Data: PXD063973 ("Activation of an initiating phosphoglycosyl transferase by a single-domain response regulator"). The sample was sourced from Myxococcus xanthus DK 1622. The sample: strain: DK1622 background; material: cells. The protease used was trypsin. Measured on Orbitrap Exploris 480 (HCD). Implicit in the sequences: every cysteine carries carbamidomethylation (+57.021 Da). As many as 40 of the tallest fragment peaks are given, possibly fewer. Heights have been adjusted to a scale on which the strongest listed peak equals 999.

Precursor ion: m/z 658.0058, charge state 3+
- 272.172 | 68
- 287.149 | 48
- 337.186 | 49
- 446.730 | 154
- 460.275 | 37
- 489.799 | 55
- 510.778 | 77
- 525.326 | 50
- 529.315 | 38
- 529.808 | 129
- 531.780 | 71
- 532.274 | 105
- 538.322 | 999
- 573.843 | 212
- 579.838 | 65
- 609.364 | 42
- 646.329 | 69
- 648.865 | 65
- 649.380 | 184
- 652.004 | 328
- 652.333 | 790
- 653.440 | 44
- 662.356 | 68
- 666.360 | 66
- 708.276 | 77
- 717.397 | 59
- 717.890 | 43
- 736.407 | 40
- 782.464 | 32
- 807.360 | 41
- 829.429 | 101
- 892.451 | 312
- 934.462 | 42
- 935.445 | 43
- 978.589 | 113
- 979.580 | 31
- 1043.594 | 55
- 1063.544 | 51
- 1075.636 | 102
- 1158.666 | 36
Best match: QWSHGEVKKPETINYR - good, 90%
Modified residues: none; Molecular formula: C88H134N26O26; Calculated monoisotopic mass: 1970.9963 Da; Precursor error: -0.3 ppm; Share of listed intensity explained: 47%; Bonds covered: 5 of 15; Source protein: DNA-directed RNA polymerase subunit beta' (rpoC, Q1D7U2); Protein's organism: Myxococcus xanthus; Stretches of unproven order: Q1-W2, S3-H4, G5-K8, P10-E11, T12-R16
Interpreted peaks:
652.333	precursor-NH3^3
652.004	precursor-H2O^3
892.451	y7
446.730	y7^2
532.274	b9-NH3^2
829.429	y14^2
708.276	b6-NH3
510.778	y8^2
531.780	b9-H2O^2
666.360	y5
717.397	y12^2
1063.544	b9-NH3
287.149	a2
935.445	b8-NH3
934.462	b8-H2O